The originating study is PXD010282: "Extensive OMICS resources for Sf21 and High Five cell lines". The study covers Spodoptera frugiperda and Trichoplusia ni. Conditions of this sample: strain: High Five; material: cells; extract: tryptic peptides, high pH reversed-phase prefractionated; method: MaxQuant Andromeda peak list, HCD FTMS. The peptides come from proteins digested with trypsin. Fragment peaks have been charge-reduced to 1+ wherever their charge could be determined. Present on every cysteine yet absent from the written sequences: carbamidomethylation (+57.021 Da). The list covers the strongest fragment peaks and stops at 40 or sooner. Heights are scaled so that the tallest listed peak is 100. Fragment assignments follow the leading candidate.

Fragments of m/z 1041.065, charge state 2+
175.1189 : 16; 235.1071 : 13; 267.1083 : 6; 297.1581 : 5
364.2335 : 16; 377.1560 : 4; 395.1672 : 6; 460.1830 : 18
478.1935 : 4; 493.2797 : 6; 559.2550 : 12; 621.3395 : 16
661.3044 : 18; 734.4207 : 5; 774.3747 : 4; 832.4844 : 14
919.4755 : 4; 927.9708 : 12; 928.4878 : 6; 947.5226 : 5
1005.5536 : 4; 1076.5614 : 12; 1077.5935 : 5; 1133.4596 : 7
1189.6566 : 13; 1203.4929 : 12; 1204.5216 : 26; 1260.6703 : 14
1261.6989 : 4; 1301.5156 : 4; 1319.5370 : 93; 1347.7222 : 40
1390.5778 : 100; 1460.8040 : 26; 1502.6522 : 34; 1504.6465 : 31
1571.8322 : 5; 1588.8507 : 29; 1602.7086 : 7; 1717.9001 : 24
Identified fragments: 175.12: y1 +R; 832.48: y7; 947.52: y8 +D; 1076.56: y9 +E; 1189.66: y10 +I; 1260.67: y11 +A; 1347.72: y12 +S; 1460.80: y13 +L; 1588.85: y14 +Q; 1717.90: y15 +E; 927.97: y16 2+ +H; 364.23: b3 +ILH; 493.28: b4 +E; 621.34: b5 +Q; 734.42: b6 +L; 1005.55: b9 +SAI; 1571.83: y14-NH3; 919.48: y16-NH3 2+; 377.16: int. HEQ-H2O; 395.17: int. HEQ
Interpretation: ILHEQLSAIEDQLTTITR (confidence 99%)
Formula: C90H153N25O31
Monoisotopic mass: 2080.1164 Da
Matched intensity: 40%
Bonds covered: 11 of 17
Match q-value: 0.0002
Source protein: Transmembrane GTPase Marf (LOC113504448, A0A7E5WP95)
Protein positions: 401-418
Residues whose order the peaks leave open: Q12-T17